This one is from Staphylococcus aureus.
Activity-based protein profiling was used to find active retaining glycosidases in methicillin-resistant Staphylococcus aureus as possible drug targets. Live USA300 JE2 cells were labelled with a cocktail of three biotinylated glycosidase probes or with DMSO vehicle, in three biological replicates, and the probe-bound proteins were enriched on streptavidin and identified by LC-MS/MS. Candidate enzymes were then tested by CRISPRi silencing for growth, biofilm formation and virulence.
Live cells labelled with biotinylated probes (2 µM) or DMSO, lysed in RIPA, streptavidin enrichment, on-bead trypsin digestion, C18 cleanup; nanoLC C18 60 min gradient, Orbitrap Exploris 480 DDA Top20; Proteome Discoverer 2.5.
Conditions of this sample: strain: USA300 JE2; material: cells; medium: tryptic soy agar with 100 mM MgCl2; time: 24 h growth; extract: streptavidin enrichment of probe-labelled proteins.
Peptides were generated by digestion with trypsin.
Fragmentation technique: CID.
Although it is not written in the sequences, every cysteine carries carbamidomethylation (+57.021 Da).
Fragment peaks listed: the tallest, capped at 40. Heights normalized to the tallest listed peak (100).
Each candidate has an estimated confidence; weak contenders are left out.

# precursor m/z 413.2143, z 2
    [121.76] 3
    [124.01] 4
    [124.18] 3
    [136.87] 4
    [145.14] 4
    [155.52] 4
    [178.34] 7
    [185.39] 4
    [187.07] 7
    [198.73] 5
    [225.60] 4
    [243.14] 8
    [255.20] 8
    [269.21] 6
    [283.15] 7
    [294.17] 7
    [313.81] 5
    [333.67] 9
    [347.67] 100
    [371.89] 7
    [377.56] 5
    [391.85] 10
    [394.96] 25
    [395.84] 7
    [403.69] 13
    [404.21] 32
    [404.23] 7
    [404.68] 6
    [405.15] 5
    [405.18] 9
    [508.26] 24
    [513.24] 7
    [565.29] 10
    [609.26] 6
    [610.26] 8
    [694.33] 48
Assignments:
294.17	b2 +RH
508.26	b4 +DV
565.29	b5 +G
283.15	b5^2+
694.33	b6 +E
347.67	b6^2+
243.14	y2-18
404.21	prec-18^2+
187.07	internal GE
Matches:
- RHDVGEI, probability 60%